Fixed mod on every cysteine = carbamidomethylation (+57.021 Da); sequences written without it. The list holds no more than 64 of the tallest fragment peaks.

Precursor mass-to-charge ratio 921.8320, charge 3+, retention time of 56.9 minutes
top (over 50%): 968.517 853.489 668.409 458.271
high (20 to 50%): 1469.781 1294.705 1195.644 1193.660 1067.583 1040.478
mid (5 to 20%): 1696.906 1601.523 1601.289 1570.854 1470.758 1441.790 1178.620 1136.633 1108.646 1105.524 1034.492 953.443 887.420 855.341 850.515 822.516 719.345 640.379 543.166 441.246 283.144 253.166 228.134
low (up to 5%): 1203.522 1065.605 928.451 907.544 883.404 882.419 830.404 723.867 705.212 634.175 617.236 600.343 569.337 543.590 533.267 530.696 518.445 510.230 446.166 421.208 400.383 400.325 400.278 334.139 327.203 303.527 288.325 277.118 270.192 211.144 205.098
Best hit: IRPTTAPIGGTAGFEVQVDGQPLPSVR, very strong
Elemental formula: C122H199N35O38
Theoretical neutral mass: 2762.4715 Da
Matched intensity: 74%
Bond coverage: 15 of 26
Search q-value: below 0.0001
Precursor neutral mass: 2762.474 Da
Annotation: 205.098: int GF | 211.144: int PI | 228.134: int VQ | 253.166: b2-NH3 | 270.192: b2 | 277.118: int FE | 327.203: int VQV | 334.139: int GFE | 441.246: y4-NH3 | 458.271: y4 | 569.337: b5 | 640.379: b6 | 668.409: y6 | 822.516: a8 | 850.515: b8 | 853.489: y8 | 907.544: b9 | 968.517: y9 | 1065.605: b11 | 1067.583: y10 | 1108.646: a12 | 1136.633: b12 | 1178.620: y11-NH3 | 1193.660: b13 | 1195.644: y11 | 1294.705: y12 | 1469.781: b15 | 1696.906: b17

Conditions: The sample under study is from Schistosoma mansoni. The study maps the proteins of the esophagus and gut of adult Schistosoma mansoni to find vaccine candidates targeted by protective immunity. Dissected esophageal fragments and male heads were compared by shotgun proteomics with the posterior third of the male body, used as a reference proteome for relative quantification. The sample: material: esophageal fragment; time: adult, 45 days after mouse infection. The peptides come from proteins digested with trypsin.